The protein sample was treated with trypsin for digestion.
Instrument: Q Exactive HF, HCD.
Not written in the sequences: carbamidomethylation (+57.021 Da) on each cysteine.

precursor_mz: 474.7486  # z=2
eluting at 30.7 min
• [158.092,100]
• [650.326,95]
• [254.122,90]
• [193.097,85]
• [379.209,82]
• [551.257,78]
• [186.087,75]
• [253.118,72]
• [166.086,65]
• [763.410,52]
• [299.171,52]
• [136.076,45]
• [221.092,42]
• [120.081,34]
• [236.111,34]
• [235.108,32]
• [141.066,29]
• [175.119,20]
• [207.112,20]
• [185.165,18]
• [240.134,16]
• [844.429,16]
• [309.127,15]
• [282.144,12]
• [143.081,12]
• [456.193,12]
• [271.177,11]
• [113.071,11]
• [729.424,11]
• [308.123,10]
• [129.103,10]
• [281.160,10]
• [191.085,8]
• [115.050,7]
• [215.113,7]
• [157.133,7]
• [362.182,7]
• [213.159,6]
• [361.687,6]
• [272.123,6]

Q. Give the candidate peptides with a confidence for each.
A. NALVGDFGR
Estimated probability: 99%

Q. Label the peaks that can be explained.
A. 158.092 a2; 650.326 y6; 379.209 y3; 551.257 y5; 186.087 b2; 763.410 y7; 299.171 b3; 120.081 immonium F; 175.119 y1; 185.165 int LV-CO; 282.144 b3-NH3; 271.177 a3; 281.160 b3-H2O; 215.113 y2-NH3; 362.182 y3-NH3; 213.159 int LV; 272.123 int VGD

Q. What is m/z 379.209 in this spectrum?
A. The annotation at m/z 379.209 is y3, which stands for the last 3 residues (FGR), charge 1+.

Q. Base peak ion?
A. Peak at m/z 158.092, assigned a2: the first 2 residues (NA), charge 1+, minus CO.

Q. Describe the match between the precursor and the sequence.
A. Theory gives m/z 474.7485; the error is then +0.2 ppm.